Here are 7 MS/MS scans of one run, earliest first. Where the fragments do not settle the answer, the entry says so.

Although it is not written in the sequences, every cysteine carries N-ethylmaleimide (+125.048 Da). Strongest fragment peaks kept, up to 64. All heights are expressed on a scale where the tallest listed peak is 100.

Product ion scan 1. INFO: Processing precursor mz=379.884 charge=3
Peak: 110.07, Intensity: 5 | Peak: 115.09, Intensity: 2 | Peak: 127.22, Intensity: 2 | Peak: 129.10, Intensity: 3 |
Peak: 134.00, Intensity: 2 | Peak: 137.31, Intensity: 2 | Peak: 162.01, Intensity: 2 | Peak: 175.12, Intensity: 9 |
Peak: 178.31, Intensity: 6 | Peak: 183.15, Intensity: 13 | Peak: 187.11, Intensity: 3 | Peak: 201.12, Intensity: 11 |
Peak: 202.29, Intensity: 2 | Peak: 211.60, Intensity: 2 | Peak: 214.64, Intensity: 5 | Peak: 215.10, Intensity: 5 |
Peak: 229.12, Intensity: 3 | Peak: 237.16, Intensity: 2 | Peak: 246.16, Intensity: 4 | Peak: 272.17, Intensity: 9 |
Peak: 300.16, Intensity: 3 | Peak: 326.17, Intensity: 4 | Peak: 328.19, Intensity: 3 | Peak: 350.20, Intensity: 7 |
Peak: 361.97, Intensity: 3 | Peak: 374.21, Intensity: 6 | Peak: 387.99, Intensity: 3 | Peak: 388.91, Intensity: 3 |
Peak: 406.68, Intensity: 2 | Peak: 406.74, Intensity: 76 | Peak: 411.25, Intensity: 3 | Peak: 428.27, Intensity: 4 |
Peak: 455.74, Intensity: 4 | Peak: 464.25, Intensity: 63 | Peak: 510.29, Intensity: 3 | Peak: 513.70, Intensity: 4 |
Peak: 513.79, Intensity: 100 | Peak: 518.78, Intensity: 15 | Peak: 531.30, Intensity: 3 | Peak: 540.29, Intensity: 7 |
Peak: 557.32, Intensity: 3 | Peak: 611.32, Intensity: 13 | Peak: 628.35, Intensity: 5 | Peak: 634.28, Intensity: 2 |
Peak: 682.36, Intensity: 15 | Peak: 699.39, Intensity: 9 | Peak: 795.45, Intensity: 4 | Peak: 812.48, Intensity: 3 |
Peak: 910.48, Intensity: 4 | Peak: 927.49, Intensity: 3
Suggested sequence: no confident match
Neutral mass: 1136.630 Da

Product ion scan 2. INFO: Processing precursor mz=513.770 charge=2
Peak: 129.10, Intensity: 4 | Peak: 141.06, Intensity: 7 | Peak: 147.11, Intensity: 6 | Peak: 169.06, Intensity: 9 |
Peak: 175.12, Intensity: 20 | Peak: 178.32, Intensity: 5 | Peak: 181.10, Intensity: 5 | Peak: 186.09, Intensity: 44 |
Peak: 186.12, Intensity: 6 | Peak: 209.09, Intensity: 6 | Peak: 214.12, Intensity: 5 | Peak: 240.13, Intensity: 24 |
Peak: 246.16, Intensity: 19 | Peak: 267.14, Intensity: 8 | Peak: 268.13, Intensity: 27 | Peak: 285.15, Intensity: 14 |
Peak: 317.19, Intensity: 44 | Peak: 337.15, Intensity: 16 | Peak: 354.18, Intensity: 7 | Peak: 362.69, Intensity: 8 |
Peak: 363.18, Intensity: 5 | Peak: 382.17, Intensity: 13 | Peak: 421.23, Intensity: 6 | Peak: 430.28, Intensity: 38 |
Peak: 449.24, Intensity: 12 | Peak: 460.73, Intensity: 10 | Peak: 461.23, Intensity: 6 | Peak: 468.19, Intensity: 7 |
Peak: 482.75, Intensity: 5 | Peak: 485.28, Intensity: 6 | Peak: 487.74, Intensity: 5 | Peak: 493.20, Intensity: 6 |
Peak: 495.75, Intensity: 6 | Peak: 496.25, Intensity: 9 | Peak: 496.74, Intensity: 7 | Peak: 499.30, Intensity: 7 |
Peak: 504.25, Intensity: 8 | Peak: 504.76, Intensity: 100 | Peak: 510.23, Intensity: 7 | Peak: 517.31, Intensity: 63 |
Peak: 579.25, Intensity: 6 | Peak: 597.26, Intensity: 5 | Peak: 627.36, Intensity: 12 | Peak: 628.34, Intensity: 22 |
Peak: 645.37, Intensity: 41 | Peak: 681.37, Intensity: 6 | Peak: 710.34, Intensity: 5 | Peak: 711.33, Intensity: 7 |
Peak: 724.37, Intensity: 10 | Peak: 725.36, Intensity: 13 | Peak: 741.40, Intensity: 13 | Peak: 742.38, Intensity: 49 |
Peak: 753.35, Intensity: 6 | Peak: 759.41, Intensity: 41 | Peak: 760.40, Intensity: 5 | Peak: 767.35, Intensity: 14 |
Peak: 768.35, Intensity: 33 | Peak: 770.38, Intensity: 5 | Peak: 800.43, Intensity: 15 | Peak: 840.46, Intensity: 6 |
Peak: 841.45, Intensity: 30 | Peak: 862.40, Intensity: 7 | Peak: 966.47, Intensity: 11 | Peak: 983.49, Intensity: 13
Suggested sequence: ANVN(-nh3)QSLAAR, 75%
Neutral mass: 1025.525 Da
Peak labels: b2-NH3 169.06, y1 175.12, b2 186.09, int. NV-CO 186.12, int. NV 214.12, y2 246.16, b3-H2O 267.14, b3-NH3 268.13, b3 285.15, y3 317.19, a4 354.18, y7-H2O^2+ 362.69, y7-NH3^2+ 363.18, b4 382.17, y8^2+ 421.23, y4 430.28, b5-NH3 493.20, y5-H2O 499.30, precursor-H2O^2+ 504.76, b5 510.23, y5 517.31, b6-H2O 579.25, b6 597.26, y6-H2O 627.36, y6-NH3 628.34, y6 645.37, b7 710.34, y7-H2O 724.37, y7-NH3 725.36, y7 742.38, y8 841.45

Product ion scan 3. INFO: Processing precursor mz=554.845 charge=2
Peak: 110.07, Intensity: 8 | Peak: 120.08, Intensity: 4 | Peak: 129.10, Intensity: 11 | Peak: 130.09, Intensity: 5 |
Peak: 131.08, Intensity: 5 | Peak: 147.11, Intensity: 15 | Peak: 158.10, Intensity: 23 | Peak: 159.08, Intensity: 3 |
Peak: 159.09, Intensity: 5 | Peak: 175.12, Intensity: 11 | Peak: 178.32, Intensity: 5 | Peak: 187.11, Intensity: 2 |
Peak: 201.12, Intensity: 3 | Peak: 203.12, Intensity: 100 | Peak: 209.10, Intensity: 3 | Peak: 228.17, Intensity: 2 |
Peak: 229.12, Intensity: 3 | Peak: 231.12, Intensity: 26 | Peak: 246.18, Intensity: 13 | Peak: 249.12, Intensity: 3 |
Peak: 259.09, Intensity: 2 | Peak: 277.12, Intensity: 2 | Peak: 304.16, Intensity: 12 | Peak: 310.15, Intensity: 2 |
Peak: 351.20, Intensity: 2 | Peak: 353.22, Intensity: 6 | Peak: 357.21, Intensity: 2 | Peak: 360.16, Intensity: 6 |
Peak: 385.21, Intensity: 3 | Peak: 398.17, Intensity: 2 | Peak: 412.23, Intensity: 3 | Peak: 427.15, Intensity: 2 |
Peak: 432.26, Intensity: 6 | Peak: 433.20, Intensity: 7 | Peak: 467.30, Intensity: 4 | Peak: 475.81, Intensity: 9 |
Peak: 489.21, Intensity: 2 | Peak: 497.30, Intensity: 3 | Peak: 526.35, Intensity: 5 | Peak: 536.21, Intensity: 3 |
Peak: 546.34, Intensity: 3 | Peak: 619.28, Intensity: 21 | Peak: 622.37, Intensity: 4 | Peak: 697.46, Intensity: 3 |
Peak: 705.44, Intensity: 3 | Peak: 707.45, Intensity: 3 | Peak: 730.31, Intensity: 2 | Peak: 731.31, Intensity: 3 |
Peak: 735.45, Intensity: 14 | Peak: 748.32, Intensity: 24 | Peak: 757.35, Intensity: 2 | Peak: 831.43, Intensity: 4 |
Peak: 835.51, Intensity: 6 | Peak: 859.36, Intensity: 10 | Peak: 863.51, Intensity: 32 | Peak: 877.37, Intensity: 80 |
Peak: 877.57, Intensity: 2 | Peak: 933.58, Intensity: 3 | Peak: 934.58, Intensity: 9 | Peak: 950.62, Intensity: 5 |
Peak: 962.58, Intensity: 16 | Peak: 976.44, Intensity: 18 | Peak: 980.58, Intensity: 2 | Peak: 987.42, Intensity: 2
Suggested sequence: SAPRPLLQVK, 99%
Modifications: none
Chemical formula: C50H89N15O13
Theoretical neutral mass: 1107.6764 Da
Share of listed intensity explained: 30%
Backbone bonds with an ion: 6 of 9
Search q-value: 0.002
Neutral mass: 1107.675 Da
Order taken from the database: S1-A2, P3-R4, P5-L6
Peak labels: y1-H2O 129.10, y1-NH3 130.09, a2 131.08, y1 147.11, b2 159.08, y2-H2O 228.17, y2 246.18, y3-NH3 357.21, b4 412.23, b8^2+ 432.26, y8-NH3^2+ 467.30, y8^2+ 475.81, precursor-NH3^2+ 546.34, b6 622.37, y6 697.46, int. PRPLLQ 705.44, a7 707.45, b7 735.45, a8 835.51, b8 863.51, y8-NH3 933.58, a9 934.58, y8 950.62, b9 962.58

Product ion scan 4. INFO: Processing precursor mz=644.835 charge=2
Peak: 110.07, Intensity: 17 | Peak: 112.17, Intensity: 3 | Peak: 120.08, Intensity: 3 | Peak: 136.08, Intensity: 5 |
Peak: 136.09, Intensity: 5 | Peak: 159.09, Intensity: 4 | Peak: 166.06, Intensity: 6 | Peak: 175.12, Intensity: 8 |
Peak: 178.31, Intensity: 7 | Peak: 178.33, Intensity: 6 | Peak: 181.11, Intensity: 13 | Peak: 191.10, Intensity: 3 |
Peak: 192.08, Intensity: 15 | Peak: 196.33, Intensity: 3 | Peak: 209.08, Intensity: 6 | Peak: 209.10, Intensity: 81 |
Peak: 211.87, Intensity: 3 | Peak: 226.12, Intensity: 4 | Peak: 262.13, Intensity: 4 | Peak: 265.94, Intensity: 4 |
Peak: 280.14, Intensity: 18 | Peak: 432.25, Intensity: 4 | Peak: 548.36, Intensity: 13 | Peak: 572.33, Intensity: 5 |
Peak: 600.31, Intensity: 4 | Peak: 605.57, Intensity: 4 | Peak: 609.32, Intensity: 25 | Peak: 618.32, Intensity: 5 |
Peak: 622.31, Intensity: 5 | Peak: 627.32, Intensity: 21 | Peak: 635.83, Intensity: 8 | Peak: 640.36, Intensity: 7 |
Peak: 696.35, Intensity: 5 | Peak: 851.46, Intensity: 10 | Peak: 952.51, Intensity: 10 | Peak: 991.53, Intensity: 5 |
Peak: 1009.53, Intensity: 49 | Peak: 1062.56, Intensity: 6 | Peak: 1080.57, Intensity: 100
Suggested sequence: AHAGTTSDLFLR, 99%
Modifications: none
Chemical formula: C56H89N17O18
Theoretical neutral mass: 1287.6571 Da
Share of listed intensity explained: 73%
Backbone bonds with an ion: 7 of 11
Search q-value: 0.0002
Neutral mass: 1287.655 Da
Termini: one end was not made by the enzyme
Order taken from the database: T6-D8, L9-L11
Peak labels: imm(H) 110.07, imm(F) 120.08, y1 175.12, a2 181.11, b2 209.10, b3-H2O 262.13, b3 280.14, y4 548.36, y11-H2O^2+ 600.31, y11^2+ 609.32, precursor-H2O^2+ 635.83, y7 851.46, y8 952.51, y9 1009.53, y10-H2O 1062.56, y10 1080.57

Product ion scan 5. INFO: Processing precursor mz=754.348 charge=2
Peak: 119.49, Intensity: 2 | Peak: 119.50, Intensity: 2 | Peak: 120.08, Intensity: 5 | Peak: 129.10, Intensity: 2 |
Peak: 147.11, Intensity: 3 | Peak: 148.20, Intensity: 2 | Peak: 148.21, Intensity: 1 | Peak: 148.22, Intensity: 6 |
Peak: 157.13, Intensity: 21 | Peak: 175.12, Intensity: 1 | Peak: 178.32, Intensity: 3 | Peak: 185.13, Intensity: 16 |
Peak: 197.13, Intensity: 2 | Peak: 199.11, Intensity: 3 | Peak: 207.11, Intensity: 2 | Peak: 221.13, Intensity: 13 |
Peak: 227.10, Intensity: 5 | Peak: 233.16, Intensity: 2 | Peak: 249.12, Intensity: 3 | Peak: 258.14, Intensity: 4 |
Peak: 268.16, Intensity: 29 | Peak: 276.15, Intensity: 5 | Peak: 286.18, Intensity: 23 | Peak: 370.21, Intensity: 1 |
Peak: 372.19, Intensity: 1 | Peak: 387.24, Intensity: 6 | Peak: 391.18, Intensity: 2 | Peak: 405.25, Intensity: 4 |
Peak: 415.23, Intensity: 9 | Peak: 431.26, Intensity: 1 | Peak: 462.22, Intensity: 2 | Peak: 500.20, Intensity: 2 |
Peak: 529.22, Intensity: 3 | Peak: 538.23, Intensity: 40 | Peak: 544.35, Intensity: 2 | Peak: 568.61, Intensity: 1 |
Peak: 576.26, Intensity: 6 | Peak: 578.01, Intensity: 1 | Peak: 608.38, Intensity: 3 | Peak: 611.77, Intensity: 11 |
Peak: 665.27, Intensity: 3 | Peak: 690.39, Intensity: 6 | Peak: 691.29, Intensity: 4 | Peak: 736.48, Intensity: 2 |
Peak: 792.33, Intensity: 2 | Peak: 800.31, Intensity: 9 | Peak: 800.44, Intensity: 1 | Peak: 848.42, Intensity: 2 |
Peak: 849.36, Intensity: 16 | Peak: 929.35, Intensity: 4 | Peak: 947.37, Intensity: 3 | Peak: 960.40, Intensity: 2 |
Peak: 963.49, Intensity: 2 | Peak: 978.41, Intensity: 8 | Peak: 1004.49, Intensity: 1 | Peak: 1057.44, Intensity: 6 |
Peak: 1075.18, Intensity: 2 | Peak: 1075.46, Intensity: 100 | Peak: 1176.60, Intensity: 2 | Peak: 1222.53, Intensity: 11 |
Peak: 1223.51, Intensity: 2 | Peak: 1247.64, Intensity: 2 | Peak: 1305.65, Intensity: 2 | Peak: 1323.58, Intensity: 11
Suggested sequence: AITFPEGTDNADEK, 99%
Modifications: none
Chemical formula: C64H98N16O26
Theoretical neutral mass: 1506.6838 Da
Share of listed intensity explained: 81%
Backbone bonds with an ion: 12 of 13
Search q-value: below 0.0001
Neutral mass: 1506.681 Da
Termini: one end was not made by the enzyme
Order taken from the database: A1-I2
Peak labels: imm(F) 120.08, y1-H2O 129.10, y1 147.11, a2 157.13, b2 185.13, int. PE-CO 199.11, int. TF-CO 221.13, int. PE 227.10, int. TF 249.12, y2-H2O 258.14, b3-H2O 268.16, y2 276.15, b3 286.18, y3 391.18, b4-H2O 415.23, y4 462.22, int. PEGTD 500.20, y10-H2O^2+ 529.22, y10^2+ 538.23, y5 576.26, y11^2+ 611.77, y6 691.29, y7 792.33, y8 849.36, y9-H2O 960.40, y9 978.41, y10-H2O 1057.44, y10 1075.46, y11 1222.53, y12 1323.58

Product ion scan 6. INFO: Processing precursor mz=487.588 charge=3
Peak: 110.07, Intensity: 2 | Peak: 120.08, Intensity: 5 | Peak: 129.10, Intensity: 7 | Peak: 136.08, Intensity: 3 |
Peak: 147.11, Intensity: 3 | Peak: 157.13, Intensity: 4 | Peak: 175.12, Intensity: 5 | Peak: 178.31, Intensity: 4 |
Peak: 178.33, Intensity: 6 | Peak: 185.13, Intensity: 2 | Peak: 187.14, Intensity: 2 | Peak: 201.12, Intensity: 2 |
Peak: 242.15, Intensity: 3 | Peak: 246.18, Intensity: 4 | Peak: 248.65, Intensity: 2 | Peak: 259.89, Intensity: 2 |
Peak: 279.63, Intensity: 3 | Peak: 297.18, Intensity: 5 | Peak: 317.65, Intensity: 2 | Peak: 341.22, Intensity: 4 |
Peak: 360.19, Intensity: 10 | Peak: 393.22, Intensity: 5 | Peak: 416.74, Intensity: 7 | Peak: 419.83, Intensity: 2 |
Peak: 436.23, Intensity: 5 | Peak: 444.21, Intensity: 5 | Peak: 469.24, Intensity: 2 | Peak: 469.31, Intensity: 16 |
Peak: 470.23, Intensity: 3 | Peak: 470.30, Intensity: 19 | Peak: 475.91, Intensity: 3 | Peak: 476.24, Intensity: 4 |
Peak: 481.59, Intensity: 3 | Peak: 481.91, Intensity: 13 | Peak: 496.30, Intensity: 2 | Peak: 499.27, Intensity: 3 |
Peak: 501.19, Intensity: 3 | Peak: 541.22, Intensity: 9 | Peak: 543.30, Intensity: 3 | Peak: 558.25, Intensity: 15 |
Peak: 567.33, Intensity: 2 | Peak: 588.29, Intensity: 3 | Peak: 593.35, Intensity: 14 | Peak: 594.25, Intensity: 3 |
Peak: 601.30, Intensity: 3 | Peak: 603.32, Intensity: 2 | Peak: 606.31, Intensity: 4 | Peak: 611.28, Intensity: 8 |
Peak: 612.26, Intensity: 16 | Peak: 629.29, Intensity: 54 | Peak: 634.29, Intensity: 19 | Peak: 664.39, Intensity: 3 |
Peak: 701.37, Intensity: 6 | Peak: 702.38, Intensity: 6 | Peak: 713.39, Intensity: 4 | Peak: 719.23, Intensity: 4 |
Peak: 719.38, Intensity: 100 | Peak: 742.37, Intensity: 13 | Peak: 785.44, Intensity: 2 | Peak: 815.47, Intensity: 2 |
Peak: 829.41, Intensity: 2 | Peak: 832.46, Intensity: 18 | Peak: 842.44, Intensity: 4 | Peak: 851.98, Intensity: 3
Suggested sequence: KGEENAILT(-h2o)SFNR, 55%; alternatively KGEENAILTS(-h2o)FNR, 35%
Too few site-determining ions to place the modification firmly.
Neutral mass: 1459.742 Da
Peak labels for the first candidate: imm(F) 120.08, int. AI-CO 157.13, y1 175.12, int. AI 185.13, b5^2+ 279.63, y6^2+ 360.19, y7^2+ 416.74, y3 436.23, b4 444.21, precursor-H2O^3+ 481.59, precursor-NH3^3+ 481.91, b5-NH3 541.22, b5 558.25, y5-H2O 588.29, a6 601.30, y5 606.31, b6-H2O 611.28, b6-NH3 612.26, b6 629.29, y6-H2O 701.37, y6 719.38, b7 742.37, y7 832.46

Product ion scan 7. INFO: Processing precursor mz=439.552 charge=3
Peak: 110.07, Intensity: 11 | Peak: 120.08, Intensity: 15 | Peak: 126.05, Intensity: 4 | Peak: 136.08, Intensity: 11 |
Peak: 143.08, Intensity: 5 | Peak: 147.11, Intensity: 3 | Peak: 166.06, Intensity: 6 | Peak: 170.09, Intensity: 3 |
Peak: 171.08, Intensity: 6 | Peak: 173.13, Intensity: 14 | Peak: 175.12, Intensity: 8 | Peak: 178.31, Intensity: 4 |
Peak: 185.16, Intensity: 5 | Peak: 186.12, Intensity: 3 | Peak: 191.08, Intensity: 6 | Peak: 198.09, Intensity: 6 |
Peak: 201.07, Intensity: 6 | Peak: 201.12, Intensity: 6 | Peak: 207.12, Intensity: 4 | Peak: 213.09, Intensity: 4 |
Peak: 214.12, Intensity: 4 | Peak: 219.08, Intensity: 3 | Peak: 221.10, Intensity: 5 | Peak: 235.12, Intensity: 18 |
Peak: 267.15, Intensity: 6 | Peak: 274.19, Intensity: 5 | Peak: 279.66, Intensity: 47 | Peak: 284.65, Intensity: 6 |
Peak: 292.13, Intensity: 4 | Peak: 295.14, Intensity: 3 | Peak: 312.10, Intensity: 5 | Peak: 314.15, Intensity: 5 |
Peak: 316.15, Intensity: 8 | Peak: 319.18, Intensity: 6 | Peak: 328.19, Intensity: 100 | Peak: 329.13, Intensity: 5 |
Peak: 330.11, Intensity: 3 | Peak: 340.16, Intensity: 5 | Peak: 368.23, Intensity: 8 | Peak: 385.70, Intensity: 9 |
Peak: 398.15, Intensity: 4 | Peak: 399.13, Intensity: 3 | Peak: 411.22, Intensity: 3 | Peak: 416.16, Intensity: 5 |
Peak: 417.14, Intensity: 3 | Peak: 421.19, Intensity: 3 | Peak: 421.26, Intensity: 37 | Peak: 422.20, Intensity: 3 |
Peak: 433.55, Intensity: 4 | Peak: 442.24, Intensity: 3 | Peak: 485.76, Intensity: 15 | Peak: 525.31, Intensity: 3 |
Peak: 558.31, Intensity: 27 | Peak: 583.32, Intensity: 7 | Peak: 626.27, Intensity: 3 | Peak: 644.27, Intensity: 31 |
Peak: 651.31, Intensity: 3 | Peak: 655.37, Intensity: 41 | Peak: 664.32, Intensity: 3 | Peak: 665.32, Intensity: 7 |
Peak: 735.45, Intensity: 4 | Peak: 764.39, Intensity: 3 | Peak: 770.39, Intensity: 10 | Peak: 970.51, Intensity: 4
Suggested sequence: QSMSLDPHFVR, 99%
Modifications: none
Chemical formula: C57H89N17O17S
Theoretical neutral mass: 1315.6343 Da
Share of listed intensity explained: 75%
Backbone bonds with an ion: 8 of 10
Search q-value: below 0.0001
Neutral mass: 1315.634 Da
Termini: one end was not made by the enzyme
Order taken from the database: Q1-M3
Peak labels: imm(H) 110.07, imm(F) 120.08, int. SL-CO 173.13, y1 175.12, int. SM-CO 191.08, b2-H2O 198.09, int. SM-H2O 201.07, int. SL 201.12, int. PH-CO 207.12, int. DP 213.09, int. SM 219.08, int. PH 235.12, y2 274.19, y4^2+ 279.66, int. SLD 316.15, y5^2+ 328.19, b3-H2O 329.13, b3-NH3 330.11, y6^2+ 385.70, b4-H2O 416.16, b4-NH3 417.14, y3 421.26, precursor-H2O^3+ 433.55, y7^2+ 442.24, y8^2+ 485.76, y4 558.31, b6-H2O 644.27, y5 655.37, y6 770.39, y8 970.51

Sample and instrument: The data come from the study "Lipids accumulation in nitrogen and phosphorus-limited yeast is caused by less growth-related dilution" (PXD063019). The study's record names Yarrowia lipolytica and Rhodotorula toruloides. Sample details: strain: IFO0880; material: cells; method: label-free data-dependent acquisition, Orbitrap Fusion Lumos. Proteins were digested with trypsin. Precursors were fragmented using HCD.